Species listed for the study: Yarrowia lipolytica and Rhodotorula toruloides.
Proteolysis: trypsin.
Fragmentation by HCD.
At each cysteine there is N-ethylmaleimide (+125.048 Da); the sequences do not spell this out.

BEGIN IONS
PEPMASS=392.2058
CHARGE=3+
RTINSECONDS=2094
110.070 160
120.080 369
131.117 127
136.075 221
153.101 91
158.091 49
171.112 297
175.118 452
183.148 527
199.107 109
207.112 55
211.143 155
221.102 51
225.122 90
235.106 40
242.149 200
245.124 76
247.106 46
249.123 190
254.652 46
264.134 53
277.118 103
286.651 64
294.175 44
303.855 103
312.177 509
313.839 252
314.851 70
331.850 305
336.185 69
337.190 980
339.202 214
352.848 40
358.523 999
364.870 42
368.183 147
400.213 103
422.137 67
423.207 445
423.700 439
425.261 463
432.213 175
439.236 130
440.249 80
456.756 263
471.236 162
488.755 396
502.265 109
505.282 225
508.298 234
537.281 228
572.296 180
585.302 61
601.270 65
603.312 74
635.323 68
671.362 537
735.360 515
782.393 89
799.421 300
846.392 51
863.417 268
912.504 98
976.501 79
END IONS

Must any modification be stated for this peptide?
Yes. To be listed: oxidation on M6.

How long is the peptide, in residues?
Length: 9 residues.

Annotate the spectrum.
175.118,y(1) +R
312.177,y(2) +H
425.261,y(3) +L
572.296,y(4) +M[Oxidation]
286.651,y(4) 2+
735.360,y(5) +Y
368.183,y(5) 2+
432.213,y(6) 2+ +Q
976.501,y(7) +L
488.755,y(7) 2+
537.281,y(8) 2+ +P
358.523,y(8) 3+
199.107,b(2) +TP
440.249,b(4) +LQ
603.312,b(5) +Y
158.091,y(1)-NH3
508.298,y(4)-CH4SO
254.652,y(4)-CH4SO 2+
671.362,y(5)-CH4SO
336.185,y(5)-CH4SO 2+
799.421,y(6)-CH4SO
400.213,y(6)-CH4SO 2+
423.700,y(6)-NH3 2+
912.504,y(7)-CH4SO
456.756,y(7)-CH4SO 2+
505.282,y(8)-CH4SO 2+
585.302,b(5)-H2O
171.112,a(2)
339.202,PLQ internal
502.265,PLQY internal
110.070,H immonium
136.075,Y immonium

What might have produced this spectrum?
TPLQYM[Oxidation]LHR, 99%